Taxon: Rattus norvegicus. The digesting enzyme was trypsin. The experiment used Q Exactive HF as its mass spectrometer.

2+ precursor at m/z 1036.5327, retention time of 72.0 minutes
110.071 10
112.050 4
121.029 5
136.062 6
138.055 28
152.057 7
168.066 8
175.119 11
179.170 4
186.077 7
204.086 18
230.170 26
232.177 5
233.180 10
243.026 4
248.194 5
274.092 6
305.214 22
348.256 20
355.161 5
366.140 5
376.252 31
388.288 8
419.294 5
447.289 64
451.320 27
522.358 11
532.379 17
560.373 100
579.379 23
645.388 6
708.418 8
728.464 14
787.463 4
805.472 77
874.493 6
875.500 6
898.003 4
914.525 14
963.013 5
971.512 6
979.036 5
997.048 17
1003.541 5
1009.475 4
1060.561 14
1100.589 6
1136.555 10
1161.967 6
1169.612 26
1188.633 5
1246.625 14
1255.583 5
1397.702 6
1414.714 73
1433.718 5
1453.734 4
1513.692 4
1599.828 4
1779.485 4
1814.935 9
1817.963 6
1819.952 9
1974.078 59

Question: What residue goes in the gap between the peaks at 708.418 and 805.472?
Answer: The difference is 97.054, which corresponds to proline (P), residue mass 97.053.

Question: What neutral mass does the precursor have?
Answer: By the relation M = (m/z − 1.00728) × 2, M is 2071.051 Da.

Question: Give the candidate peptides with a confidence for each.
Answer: {"(tmtpro)-AALPAGEGES(ph)PEGAK(tmtpro)": "99%"}

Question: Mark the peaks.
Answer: 305.214 is whole tag; 348.256 is a1; 355.161 is int PAGE; 376.252 is b1; 419.294 is a2; 447.289 is b2; 451.320 is y1; 522.358 is y2; 532.379 is a3; 560.373 is b3; 579.379 is y3; 708.418 is y4; 728.464 is b5; 787.463 is y5-H2O; 805.472 is y5; 874.493 is y6-H3PO4; 875.500 is y6-H3PO4 iso1; 914.525 is b7; 1003.541 is y7-H3PO4; 1060.561 is y8-H3PO4; 1100.589 is b9; 1169.612 is b10-H3PO4; 1246.625 is y10-H3PO4; 1414.714 is y12-H3PO4

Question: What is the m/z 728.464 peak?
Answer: m/z 728.464, ion b5, the first 5 residues (AALPA), charge 1+.

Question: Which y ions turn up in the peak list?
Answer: y1, y2, y3, y4 and y5.

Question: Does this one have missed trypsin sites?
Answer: No.